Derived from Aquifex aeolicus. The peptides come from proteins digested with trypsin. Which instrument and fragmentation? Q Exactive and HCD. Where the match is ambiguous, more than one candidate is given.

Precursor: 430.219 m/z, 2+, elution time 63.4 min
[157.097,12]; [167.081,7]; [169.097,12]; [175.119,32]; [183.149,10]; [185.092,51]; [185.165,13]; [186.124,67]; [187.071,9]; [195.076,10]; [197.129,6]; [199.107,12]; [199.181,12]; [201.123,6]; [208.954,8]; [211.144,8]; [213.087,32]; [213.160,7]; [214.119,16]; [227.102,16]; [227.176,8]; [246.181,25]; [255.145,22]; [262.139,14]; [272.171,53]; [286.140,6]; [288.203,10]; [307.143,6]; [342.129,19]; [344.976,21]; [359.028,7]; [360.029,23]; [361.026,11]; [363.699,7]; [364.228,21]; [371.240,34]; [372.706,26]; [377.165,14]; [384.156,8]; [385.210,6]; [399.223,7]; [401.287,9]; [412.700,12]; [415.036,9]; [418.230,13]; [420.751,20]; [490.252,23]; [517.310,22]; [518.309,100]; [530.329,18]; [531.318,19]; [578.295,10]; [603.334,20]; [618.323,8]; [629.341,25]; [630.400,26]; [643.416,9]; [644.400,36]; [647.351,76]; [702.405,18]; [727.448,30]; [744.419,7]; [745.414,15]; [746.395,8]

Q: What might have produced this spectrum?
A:
1. DPEFVPR (firm, 99%)

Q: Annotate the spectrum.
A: 175.12 is y1; 185.09 is a2; 195.08 is b2-18; 213.09 is b2; 255.15 is y2-17; 272.17 is y2; 342.13 is b3; 363.70 is y6-18(2+); 371.24 is y3; 372.71 is y6(2+); 518.31 is y4; 629.34 is y5-18; 647.35 is y5